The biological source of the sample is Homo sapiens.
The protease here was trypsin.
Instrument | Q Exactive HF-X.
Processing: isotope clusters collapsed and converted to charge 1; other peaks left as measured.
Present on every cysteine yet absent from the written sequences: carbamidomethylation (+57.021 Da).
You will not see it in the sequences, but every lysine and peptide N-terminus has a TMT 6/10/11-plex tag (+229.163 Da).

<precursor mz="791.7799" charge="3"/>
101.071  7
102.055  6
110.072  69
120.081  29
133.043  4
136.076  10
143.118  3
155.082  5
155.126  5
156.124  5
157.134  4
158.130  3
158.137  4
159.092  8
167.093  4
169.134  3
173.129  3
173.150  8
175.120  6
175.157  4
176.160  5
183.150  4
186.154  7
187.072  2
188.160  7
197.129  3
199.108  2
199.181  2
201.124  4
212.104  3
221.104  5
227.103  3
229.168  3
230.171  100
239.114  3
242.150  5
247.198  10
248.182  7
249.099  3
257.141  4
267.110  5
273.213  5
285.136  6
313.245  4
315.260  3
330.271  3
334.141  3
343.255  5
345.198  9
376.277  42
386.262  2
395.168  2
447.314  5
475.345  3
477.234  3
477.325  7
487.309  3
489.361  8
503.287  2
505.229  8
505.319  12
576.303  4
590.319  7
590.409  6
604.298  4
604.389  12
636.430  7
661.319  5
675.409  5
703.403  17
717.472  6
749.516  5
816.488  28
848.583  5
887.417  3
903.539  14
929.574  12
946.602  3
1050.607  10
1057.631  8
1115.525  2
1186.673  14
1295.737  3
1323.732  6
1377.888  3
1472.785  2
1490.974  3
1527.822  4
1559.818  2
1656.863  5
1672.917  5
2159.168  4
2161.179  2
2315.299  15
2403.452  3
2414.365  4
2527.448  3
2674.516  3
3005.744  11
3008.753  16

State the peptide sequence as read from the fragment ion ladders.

The uncharged mass of the precursor at m/z 791.7799 (3+) is 2372.318 Da.

From a start of water plus a proton (19.018), the y ions read from the C-terminal end:
y1 376.277: +357.259 = K(+229.16)
y2 505.319: +129.042 = E
y3 604.389: +99.070 = V
y4 717.472: +113.083 = L/I
y(n) 903.539: +186.067 = a gap that fits W, or A + D, or E + G (order open)
y(n) 1050.607: +147.068 = F
How far from the last y ion to MH+? 1322.72 = a gap, not read here

The b series is read from the N-terminus and starts from a proton (1.007):
b1 343.255: +342.248 = L/I with the terminal +229.16
b2 503.287: +160.032 = C(+57.02)
b3 590.319: +87.032 = S
b4 703.403: +113.084 = L/I
b5 816.488: +113.085 = L/I
b6 929.574: +113.086 = L/I
b7 1057.631: +128.057 = Q
b8 1186.673: +129.042 = E
b9 1323.732: +137.059 = H
b11 1527.822: +204.090 = a gap that fits F + G (order open)
b12 1656.863: +129.041 = E

Across the two ladders, b 1527.822 to the complement of y 903.539: 57.03 = G

The peptide comes out as LCSLLLQEHFGEIVEK, calculated mass 2372.318 Da. The steps do not tell L from I, so the letters chosen there are not shown by the ladders.

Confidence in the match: almost certain
Labelled peaks:
376.277 y1
505.319 y2
604.389 y3
717.472 y4
903.539 y6
1050.607 y7
343.255 b1
503.287 b2
590.319 b3
703.403 b4
816.488 b5
929.574 b6
1057.631 b7
1186.673 b8
1323.732 b9
1527.822 b11
1656.863 b12
487.309 y2-H2O
315.260 a1
675.409 a4
1295.737 a9
334.141 int FGE
395.168 int QEH
101.071 Q immonium
102.055 E immonium
110.072 H immonium
120.081 F immonium
133.043 C(cam) immonium
230.171 cleaved tag